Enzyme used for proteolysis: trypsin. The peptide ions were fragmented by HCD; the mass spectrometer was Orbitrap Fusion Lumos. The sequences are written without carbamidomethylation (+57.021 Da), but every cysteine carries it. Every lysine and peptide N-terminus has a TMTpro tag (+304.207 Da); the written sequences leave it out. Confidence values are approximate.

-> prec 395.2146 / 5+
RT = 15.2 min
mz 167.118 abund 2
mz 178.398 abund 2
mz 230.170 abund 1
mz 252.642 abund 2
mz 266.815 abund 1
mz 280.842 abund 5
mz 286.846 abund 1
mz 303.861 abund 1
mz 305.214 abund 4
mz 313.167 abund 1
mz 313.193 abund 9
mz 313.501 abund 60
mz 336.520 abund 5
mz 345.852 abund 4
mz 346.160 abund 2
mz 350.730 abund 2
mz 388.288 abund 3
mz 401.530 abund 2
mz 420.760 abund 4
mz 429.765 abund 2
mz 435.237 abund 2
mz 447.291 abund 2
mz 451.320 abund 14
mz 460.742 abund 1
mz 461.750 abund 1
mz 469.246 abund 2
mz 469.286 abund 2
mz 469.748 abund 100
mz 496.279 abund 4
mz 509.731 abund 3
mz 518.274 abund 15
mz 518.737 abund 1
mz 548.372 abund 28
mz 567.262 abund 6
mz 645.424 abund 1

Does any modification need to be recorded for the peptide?
Yes. Mods: phosphorylation on T3 and phosphorylation on S5.

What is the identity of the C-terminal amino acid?
K (lysine).

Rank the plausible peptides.
  RRT[+79.9663]AS[+79.9663]PPPPPK [almost certain, 99%]

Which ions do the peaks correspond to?
y1 at 451.320, y2 at 548.372, y3 at 645.424, b3+++ at 266.815, b4++ at 435.237, b5++ at 518.737, b5+++ at 346.160, b6++ at 567.262, b3-H3PO4++ at 350.730, b5-H3PO4++ at 469.748, b5-H2O++ at 509.731, b6-H3PO4++ at 518.274, cleaved tag at 305.214